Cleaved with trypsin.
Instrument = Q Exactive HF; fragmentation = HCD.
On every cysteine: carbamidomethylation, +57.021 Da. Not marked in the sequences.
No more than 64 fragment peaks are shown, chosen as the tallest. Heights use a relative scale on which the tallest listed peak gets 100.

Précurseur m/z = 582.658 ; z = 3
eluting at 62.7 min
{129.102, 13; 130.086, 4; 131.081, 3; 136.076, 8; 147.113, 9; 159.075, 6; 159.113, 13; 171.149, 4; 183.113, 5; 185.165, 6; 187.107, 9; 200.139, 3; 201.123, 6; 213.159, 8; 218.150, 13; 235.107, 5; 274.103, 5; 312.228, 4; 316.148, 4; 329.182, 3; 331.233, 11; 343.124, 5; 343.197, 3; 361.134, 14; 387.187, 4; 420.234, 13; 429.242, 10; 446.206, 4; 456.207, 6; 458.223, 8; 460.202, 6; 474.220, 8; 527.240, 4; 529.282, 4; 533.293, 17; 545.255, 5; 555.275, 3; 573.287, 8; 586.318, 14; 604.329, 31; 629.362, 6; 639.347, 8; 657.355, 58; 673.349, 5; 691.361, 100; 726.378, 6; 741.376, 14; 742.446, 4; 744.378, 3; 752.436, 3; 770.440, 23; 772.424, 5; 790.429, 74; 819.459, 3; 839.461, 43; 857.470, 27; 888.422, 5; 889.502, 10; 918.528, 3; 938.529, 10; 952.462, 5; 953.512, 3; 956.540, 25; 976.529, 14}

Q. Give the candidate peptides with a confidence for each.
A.
1) KADLTGAISVVSASDIAK: 99%

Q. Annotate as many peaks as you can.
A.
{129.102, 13 y_1-H2O; 130.086, 4 y_1-NH3; 131.081, 3 TG-CO internal; 136.076, 8 ?; 147.113, 9 y_1; 159.075, 6 TG internal; 159.113, 13 SV-CO internal; 171.149, 4 ?; 183.113, 5 b_2-NH3; 185.165, 6 ?; 187.107, 9 SV internal; 200.139, 3 b_2; 201.123, 6 y_2-NH3; 213.159, 8 ?; 218.150, 13 y_2; 235.107, 5 ?; 274.103, 5 ASD internal; 312.228, 4 ?; 316.148, 4 SDI internal; 329.182, 3 b_7++; 331.233, 11 y_3; 343.124, 5 ?; 343.197, 3 LTGA internal; 361.134, 14 SASD internal; 387.187, 4 DLTG internal; 420.234, 13 b_9-H2O++; 429.242, 10 b_9++; 446.206, 4 ?; 456.207, 6 ?; 458.223, 8 ?; 460.202, 6 ?; 474.220, 8 ?; 527.240, 4 ?; 529.282, 4 ?; 533.293, 17 y_5; 545.255, 5 ?; 555.275, 3 ?; 573.287, 8 ?; 586.318, 14 b_6; 604.329, 31 y_6; 629.362, 6 a_7; 639.347, 8 b_7-H2O; 657.355, 58 b_7; 673.349, 5 y_7-H2O; 691.361, 100 y_7; 726.378, 6 ?; 741.376, 14 ?; 742.446, 4 a_8; 744.378, 3 ?; 752.436, 3 b_8-H2O; 770.440, 23 b_8; 772.424, 5 y_8-H2O; 790.429, 74 y_8; 819.459, 3 ?; 839.461, 43 b_9-H2O; 857.470, 27 b_9; 888.422, 5 ?; 889.502, 10 y_9; 918.528, 3 ?; 938.529, 10 b_10-H2O; 952.462, 5 ?; 953.512, 3 ?; 956.540, 25 b_10; 976.529, 14 y_10}

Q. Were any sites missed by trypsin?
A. The chain stayed uncut after K1, which makes 1.

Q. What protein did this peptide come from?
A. TonB-dependent outer membrane receptor (PBR_2400, D8DUK7), residues 100 to 117.

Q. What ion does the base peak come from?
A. That's y_7 at m/z 691.361, in other words the last 7 residues (SASDIAK), charge 1+.